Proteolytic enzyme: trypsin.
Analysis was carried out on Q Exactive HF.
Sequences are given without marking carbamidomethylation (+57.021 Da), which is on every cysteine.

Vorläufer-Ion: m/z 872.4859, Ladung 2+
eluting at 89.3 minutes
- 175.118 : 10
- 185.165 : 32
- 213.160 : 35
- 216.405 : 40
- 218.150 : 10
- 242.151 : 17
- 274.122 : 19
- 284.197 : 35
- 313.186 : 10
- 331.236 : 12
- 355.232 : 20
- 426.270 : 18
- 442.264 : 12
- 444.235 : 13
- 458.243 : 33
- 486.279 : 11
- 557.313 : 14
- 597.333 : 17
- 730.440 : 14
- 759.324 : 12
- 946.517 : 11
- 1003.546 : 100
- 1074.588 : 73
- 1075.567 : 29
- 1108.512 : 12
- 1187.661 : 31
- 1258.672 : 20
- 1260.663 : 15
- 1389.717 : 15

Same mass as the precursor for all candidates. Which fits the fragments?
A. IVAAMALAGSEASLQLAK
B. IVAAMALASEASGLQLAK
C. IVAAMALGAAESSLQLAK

A
Counting the matched b and y ions gives 13 for A, 11 for B and 11 for C.

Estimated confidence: firm
Fragment ions: 185.17 (a2); 213.16 (b2); 218.15 (y2); 242.15 (internal-LQ); 274.12 (internal-AAM); 284.20 (b3); 313.19 (internal-QLA); 331.24 (y3); 355.23 (b4); 426.27 (internal-LQLA); 442.26 (y4-NH3); 486.28 (b5); 557.31 (b6); 730.44 (y7); 946.52 (y9); 1003.55 (y10); 1074.59 (y11); 1187.66 (y12); 1389.72 (y14)